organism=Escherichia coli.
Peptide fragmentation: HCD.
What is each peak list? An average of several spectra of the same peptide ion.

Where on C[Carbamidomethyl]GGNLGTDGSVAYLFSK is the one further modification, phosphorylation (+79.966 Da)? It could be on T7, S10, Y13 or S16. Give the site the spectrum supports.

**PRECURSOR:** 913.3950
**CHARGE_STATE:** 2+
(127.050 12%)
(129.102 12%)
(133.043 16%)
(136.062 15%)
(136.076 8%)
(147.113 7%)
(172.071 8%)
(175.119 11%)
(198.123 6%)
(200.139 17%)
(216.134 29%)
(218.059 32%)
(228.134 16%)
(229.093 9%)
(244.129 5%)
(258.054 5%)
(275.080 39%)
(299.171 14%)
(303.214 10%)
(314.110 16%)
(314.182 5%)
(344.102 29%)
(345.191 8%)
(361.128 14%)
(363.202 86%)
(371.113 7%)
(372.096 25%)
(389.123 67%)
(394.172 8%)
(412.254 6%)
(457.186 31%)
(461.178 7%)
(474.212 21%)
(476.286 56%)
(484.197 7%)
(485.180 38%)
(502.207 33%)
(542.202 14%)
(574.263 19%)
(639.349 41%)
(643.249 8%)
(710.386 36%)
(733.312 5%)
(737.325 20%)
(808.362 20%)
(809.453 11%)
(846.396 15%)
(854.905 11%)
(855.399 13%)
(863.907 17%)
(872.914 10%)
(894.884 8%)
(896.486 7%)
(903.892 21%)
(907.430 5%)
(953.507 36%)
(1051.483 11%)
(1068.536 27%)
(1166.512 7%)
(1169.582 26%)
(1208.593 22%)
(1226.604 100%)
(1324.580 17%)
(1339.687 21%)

y(2) at 314.110, y(3) at 461.178 and y(4) at 574.263: consistent with S16, not with Y13. y(4) at 574.263, y(5) at 737.325 and y(6) at 808.362 can be matched with the modification on S16, but not with it on S10. y(4) at 574.263, y(5) at 737.325 and y(6) at 808.362 can be matched with the modification on S16, but not with it on T7. Modification site S16, peptide C[Carbamidomethyl]GGNLGTDGSVAYLFS[Phospho]K.

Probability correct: 0.99
Fragment ions: 129.102 y(1)-H2O | 133.043 a(1) | 136.076 imm Y | 147.113 y(1) | 172.071 int. GN | 200.139 int. NL-CO | 216.134 y(2)-H3PO4 | 218.059 b(2) | 228.134 int. NL | 229.093 int. GGN | 244.129 int. GSV | 275.080 b(3) | 314.110 y(2) | 361.128 a(4) | 363.202 y(3)-H3PO4 | 371.113 b(4)-H2O | 372.096 b(4)-NH3 | 389.123 b(4) | 461.178 y(3) | 474.212 a(5) | 476.286 y(4)-H3PO4 | 484.197 b(5)-H2O | 485.180 b(5)-NH3 | 502.207 b(5) | 542.202 b(6)-NH3 | 574.263 y(4) | 639.349 y(5)-H3PO4 | 643.249 b(7)-NH3 | 710.386 y(6)-H3PO4 | 737.325 y(5) | 808.362 y(6) | 809.453 y(7)-H3PO4 | 896.486 y(8)-H3PO4 | 907.430 y(7) | 953.507 y(9)-H3PO4 | 1051.483 y(9) | 1068.536 y(10)-H3PO4 | 1166.512 y(10) | 1169.582 y(11)-H3PO4 | 1226.604 y(12)-H3PO4 | 1324.580 y(12) | 1339.687 y(13)-H3PO4